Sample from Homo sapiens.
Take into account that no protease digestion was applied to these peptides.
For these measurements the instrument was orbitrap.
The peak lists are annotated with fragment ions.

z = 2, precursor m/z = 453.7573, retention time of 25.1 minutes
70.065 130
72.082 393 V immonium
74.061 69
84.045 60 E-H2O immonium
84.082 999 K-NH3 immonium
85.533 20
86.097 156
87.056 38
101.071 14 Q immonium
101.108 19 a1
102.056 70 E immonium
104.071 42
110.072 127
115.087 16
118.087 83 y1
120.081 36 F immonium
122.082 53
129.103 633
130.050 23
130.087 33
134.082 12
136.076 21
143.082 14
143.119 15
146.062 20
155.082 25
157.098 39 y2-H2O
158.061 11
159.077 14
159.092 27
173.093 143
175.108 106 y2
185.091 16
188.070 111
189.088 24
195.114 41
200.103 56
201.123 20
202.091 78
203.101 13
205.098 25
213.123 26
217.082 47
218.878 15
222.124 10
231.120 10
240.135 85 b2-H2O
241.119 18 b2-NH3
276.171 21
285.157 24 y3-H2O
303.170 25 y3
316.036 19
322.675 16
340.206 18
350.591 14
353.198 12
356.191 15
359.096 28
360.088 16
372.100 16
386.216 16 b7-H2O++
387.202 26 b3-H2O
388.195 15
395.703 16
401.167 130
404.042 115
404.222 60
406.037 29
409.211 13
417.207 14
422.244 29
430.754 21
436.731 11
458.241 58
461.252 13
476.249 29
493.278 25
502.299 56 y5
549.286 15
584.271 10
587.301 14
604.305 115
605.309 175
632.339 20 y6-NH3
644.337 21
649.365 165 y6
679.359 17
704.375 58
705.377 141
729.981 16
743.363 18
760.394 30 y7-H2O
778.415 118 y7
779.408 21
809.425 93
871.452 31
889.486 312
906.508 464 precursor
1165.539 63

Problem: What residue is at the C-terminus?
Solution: V (valine).

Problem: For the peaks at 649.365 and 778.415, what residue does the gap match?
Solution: Observed 129.050, residue mass 129.043, matched to glutamate (E).

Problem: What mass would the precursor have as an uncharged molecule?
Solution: Using (m/z − 1.00728) × 2, the mass is 905.500 Da.

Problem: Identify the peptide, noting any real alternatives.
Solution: KEFKAQGV (prob. 99%)

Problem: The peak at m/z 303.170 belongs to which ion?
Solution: Identity of m/z 303.170: y3 - the last 3 residues (QGV), charge 1+.

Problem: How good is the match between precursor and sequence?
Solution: We calculate m/z 453.7558, so the error is +3.3 ppm.

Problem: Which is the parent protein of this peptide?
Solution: Transcription termination factor 1 (TTF1, Q15361), residues 525 to 532.

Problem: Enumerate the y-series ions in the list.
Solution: y1, y2, y3, y5, y6 and y7.